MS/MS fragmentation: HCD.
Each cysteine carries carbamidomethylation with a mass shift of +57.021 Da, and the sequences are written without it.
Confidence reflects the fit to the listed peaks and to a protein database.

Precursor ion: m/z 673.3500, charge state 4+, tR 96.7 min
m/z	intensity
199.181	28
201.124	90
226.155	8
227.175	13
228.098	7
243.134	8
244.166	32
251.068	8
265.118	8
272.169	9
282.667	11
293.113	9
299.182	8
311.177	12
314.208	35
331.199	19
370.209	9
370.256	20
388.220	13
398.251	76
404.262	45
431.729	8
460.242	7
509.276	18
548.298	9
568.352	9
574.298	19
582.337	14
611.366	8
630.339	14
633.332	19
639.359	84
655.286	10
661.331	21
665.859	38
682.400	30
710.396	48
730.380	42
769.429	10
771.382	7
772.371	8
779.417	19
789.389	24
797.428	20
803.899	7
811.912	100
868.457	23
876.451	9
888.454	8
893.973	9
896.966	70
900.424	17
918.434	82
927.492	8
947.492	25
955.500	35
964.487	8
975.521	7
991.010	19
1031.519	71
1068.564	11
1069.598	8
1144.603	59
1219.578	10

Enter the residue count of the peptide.
25 residues in total.

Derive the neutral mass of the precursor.
With 1.00728 as the proton mass, (m/z − 1.00728) × 4 = 2689.371 Da.

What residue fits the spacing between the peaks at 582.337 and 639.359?
gap=57.022; residue=glycine (G); residue mass=57.021

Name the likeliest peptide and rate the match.
RAAVPSGASTGIYEALELRDNDKTR 0.99

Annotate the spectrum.
243.134 -> internal LE | 265.118 -> internal YE-CO | 282.667 -> b6-H2O(2+) | 293.113 -> internal YE | 299.182 -> b3 | 311.177 -> b7-H2O(2+) | 370.256 -> a4 | 398.251 -> b4 | 404.262 -> y3 | 509.276 -> y8(2+) | 582.337 -> b6 | 611.366 -> a7 | 630.339 -> y10(2+) | 633.332 -> y5 | 639.359 -> b7 | 665.859 -> y11(2+) | 682.400 -> a8 | 710.396 -> b8 | 730.380 -> y12(2+) | 769.429 -> a9 | 779.417 -> b9-H2O | 797.428 -> b9 | 811.912 -> y13(2+) | 868.457 -> y14(2+) | 888.454 -> y15-NH3(2+) | 893.973 -> b18(2+) | 896.966 -> y15(2+) | 947.492 -> y16(2+) | 955.500 -> b11 | 991.010 -> y17(2+)

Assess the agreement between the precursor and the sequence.
The calculated value is m/z 673.3519, and the resulting error is -2.8 ppm.